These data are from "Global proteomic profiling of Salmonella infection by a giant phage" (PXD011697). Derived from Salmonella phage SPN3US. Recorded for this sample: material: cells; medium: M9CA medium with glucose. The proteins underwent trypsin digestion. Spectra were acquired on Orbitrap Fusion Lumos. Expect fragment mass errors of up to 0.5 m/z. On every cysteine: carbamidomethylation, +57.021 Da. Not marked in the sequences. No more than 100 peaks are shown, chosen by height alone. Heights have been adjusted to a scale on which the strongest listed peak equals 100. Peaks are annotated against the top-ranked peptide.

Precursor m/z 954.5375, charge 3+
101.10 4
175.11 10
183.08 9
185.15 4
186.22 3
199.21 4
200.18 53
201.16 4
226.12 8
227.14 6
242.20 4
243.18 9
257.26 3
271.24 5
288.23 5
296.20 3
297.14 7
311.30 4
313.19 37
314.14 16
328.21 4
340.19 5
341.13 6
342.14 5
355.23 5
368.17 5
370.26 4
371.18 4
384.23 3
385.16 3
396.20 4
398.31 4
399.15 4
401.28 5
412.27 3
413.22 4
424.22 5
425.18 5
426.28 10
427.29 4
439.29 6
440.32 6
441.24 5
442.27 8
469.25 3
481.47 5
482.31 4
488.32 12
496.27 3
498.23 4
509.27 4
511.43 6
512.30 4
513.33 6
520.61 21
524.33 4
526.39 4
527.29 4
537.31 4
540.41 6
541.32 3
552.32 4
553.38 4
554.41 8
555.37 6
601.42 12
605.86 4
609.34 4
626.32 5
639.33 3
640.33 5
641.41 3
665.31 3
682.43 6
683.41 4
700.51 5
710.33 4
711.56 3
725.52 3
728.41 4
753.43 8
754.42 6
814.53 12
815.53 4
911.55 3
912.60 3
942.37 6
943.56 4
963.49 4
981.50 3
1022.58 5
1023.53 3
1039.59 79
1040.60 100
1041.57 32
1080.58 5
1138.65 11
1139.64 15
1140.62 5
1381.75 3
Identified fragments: y1 +R (175.11); y2 +L (288.23); y3 +L (401.28); y4 +S (488.32); y5 +L (601.42); y6 +V (700.51); y7 +N (814.53); y9 +PQ[+0.9840] (1040.60); y10 +V (1139.64); y12 +NQ (1381.75); b2 +AQ (200.18); b3 +I (313.19); b4 +L (426.28); b5 +Q (554.41); b7 +QA (753.43); y3-NH3 (384.23); y9-H2O (1022.58); b2-NH3 (183.08); b3-NH3 (296.20); b5-NH3 (537.31); b10-NH3 (981.50); b11-NH3 (1080.58); b4 iso1 (427.29); y7 iso1 (815.53); y9-H2O iso1 (1023.53); y9 iso1 (1041.57); y10 iso1 (1140.62)
Candidate: AQILQQAGTSVLAQANQVPQ[+0.9840]NVLSLLR - 65%; AQILQQAGTSVLAQANQVPQN[+0.9840]VLSLLR - 20%
These differ only in where the modification sits.